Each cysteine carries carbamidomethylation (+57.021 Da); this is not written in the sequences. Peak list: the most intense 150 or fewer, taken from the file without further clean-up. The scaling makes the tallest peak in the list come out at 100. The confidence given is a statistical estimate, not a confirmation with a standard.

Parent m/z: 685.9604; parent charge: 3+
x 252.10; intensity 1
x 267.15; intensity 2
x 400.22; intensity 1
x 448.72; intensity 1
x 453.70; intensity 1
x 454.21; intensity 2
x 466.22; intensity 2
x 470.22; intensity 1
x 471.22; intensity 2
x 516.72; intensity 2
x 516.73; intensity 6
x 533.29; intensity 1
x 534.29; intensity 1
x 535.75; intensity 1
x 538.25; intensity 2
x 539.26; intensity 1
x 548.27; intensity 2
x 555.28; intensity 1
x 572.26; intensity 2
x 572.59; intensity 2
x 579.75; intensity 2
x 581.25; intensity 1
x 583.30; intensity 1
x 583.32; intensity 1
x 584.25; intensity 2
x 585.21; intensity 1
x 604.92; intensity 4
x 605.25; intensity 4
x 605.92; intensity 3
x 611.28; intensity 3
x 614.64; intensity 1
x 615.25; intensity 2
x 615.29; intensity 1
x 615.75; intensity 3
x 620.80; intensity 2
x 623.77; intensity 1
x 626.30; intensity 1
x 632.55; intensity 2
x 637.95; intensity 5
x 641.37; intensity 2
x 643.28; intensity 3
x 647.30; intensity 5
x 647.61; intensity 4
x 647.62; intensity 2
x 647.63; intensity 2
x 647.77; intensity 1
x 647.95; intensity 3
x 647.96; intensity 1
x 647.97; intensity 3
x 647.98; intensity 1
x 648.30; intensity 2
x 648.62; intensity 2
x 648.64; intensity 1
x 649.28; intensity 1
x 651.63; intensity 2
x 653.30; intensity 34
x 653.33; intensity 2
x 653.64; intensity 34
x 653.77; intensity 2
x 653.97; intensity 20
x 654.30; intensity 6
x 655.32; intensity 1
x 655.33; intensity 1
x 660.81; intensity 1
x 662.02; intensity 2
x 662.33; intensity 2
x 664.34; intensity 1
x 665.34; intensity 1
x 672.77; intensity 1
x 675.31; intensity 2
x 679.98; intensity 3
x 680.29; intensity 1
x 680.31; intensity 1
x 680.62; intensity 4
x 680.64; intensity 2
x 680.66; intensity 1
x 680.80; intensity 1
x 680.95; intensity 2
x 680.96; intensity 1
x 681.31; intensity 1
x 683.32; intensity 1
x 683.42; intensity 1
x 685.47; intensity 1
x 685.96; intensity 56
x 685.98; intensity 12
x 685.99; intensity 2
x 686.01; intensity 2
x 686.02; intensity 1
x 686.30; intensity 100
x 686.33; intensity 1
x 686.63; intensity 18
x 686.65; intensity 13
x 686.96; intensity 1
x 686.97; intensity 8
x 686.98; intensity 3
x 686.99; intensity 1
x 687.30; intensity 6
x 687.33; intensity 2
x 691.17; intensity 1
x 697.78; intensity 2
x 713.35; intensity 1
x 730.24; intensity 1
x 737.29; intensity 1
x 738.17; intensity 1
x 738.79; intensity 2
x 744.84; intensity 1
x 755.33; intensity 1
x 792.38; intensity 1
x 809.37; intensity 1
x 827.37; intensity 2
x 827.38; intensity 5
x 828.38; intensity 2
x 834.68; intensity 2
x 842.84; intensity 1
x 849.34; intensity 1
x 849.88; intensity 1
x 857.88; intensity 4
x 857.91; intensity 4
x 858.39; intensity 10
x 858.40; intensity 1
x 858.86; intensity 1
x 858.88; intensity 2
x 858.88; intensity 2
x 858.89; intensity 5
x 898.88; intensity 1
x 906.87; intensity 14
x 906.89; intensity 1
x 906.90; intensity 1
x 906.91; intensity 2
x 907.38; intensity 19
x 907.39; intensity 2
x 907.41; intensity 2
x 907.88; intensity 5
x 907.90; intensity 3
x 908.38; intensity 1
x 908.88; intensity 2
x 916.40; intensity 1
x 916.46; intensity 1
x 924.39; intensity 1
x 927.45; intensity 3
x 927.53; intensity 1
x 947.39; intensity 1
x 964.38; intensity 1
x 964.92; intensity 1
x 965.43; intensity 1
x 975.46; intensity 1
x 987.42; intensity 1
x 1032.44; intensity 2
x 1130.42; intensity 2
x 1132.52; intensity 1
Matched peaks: 533.29: y4+, 267.15: y4++, 662.33: y5+ +E, 453.70: y7++ +DE, 1130.42: y9+ +GS[+79.9663], 615.25: y10++ +V, 672.77: y11++ +D, 737.29: y12++ +E, 906.87: y15++ +PEI, 604.92: y15+++, 647.62: y16+++ +K, 470.22: b4+, 583.30: b5+ +I, 827.38: b7+ +ED, 697.78: b12++, 1032.44: y9-H3PO4+, 516.73: y9-H3PO4++, 623.77: y11-H3PO4++, 744.84: y13-H3PO4++, 849.34: y14-H2O++, 857.88: y15-H3PO4++, 809.37: b7-H2O+, 584.25: b11-H3PO4++, 653.30: parent-H3PO4+++, 680.29: parent-NH3+++, 685.96: parent+++, 683.32: PEIEDV internal, 605.25: y15+++ 13C, 615.75: y10++ 13C, 653.64: parent-H3PO4+++ 13C, 653.97: parent-H3PO4+++ 13C2, 654.30: parent-H3PO4+++ 13C3, 828.38: b7+ 13C
Ranked matches: {"DKPEIEDVGS[+79.9663]DEEEEKK": "very strong"}
PTMs: phosphorylation on S10; Elemental formula: C81H131N20O40P; Monoisotopic mass: 2054.8569 Da; Precursor error: +1.2 ppm; Explained intensity: 37%; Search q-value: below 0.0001

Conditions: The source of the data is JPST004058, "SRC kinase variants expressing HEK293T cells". organism=Homo sapiens. Experimental condition: strain: HEK293T; material: cell lysate; extract: TiO2 phosphopeptide enrichment. For digestion, trypsin was used.